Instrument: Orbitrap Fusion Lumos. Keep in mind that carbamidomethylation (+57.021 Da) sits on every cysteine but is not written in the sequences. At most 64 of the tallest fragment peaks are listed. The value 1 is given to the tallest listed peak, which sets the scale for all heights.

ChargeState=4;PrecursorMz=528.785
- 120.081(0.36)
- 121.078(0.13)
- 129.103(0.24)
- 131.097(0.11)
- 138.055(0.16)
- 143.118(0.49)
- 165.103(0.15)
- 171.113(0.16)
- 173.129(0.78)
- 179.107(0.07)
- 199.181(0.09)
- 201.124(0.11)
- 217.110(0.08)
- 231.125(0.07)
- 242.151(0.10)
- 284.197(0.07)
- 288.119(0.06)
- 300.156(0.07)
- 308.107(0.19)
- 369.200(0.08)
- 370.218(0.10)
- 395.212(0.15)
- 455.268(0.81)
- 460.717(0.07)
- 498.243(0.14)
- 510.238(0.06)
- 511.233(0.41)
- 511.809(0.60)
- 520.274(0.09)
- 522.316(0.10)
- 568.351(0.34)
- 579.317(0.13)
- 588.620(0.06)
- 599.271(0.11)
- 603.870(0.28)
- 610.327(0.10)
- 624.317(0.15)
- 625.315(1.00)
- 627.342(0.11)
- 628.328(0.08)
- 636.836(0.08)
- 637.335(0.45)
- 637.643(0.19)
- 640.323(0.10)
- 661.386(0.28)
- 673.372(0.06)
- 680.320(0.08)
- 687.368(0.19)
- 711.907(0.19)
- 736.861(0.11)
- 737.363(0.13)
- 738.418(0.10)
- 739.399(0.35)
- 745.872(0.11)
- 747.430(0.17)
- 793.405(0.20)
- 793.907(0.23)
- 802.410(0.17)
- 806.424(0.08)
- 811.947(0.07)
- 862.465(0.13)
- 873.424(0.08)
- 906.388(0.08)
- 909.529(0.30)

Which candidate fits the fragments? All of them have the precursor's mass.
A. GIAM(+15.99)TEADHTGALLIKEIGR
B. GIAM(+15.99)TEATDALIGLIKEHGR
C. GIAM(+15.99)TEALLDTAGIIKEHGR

B: GIAM(+15.99)TEATDALIGLIKEHGR. Matched fragment ions of the b and y series: 7 for A, 16 for B and 13 for C.

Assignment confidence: firm
Peak identities: 143.118 [a2], 171.113 [b2], 242.151 [b3], 284.197 [internal LIG], 288.119 [internal ATD], 300.156 [internal DAL], 369.200 [y3], 370.218 [y6^2], 455.268 [y8^2], 498.243 [y4], 511.809 [y9^2], 568.351 [y10^2], 603.870 [y11^2], 661.386 [y12^2], 711.907 [y13^2], 738.418 [y14-18^2], 747.430 [y14^2], 811.947 [y15^2], 862.465 [y16^2], 906.388 [b9], 909.529 [y8]